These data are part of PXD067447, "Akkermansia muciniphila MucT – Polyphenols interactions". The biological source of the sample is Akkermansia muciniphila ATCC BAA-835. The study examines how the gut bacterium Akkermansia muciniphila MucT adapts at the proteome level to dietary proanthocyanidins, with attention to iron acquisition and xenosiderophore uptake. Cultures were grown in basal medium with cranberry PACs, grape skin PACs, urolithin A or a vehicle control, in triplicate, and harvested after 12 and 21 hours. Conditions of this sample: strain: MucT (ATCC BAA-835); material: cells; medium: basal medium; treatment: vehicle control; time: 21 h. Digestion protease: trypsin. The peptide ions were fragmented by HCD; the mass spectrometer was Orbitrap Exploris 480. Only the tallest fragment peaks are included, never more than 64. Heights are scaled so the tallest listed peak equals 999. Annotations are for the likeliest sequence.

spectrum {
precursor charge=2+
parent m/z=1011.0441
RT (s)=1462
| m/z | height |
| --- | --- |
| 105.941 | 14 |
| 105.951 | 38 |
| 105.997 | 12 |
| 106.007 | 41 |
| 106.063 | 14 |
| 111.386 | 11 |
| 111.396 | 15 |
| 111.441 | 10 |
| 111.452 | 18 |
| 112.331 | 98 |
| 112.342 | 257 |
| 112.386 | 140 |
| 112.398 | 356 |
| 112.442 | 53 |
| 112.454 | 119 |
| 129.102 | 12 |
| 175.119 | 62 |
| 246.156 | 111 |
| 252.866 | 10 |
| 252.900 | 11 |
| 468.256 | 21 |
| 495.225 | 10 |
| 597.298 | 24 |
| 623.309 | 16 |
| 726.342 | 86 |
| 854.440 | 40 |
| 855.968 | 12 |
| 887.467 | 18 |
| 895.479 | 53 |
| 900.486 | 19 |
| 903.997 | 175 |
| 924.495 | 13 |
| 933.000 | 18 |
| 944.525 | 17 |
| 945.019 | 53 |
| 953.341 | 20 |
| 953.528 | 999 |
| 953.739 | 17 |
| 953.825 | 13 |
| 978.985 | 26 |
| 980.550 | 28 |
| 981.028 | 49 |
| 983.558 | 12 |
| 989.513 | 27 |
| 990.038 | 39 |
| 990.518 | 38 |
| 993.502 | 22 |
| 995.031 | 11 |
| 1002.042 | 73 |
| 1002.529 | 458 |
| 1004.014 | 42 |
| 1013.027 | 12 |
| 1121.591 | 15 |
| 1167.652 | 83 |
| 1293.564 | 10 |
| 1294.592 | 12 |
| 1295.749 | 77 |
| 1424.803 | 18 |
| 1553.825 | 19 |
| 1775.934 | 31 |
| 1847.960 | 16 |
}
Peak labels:
175.119	y1
246.156	y2
468.256	b4
597.298	b5
726.342	b6
854.440	b7
895.479	y16-NH3++
900.486	y8
903.997	y16++
944.525	y17-H2O++
945.019	y17-NH3++
953.528	y17++
1002.042	prec-H2O++
1002.529	prec-NH3++
1121.591	b10
1167.652	y11
1295.749	y12
1424.803	y13
1553.825	y14
1775.934	b16
Peptide: DVPREEKPAVGQLLNEAR (0.99)
PTMs: none; Precursor error: +1.7 ppm; Intensity explained: 59%; Cleavages seen: 9 of 17; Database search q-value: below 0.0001; From protein: Phenylalanine--tRNA ligase alpha subunit (pheS, B2UP39); Residues: 48-65; Species: Akkermansia muciniphila; Measured neutral mass: 2020.074 Da; Residues the ladder does not order: P3-R4, P8-V10, G11-E16